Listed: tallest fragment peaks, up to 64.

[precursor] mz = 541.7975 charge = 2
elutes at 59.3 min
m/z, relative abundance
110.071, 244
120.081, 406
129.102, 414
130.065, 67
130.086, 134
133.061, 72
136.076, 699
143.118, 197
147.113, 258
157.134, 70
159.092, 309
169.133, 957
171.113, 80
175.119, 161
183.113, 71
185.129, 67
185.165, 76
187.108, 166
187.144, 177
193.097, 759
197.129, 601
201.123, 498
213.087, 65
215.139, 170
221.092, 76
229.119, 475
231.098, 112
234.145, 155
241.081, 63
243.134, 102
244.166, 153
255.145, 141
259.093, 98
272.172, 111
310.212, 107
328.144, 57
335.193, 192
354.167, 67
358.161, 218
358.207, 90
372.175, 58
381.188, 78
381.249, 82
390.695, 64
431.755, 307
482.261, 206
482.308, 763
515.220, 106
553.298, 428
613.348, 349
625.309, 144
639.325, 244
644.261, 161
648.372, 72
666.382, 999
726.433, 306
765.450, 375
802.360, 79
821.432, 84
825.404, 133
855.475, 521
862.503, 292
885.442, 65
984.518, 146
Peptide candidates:
* GYPVIAFTSK | confident, 99%
Mods: none; Error: -0.3 ppm; Backbone bonds with an ion: 8 of 9; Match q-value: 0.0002; Precursor neutral mass: 1081.580 Da; Order taken from the database: G1-Y2
Annotation: {"F immonium": 120.081, "y1-H2O": 129.102, "y1-NH3": 130.086, "Y immonium": 136.076, "y1": 147.113, "a2": 193.097, "b2": 221.092, "y2": 234.145, "internal-PVI": 310.212, "y3": 335.193, "internal-PVIA": 381.249, "y8^2+": 431.755, "y4": 482.261, "y5": 553.298, "y6-H2O": 648.372, "y6": 666.382, "y7": 765.450, "y8": 862.503}

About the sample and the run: Digest: trypsin. Acquired on Orbitrap Exploris 480 with HCD.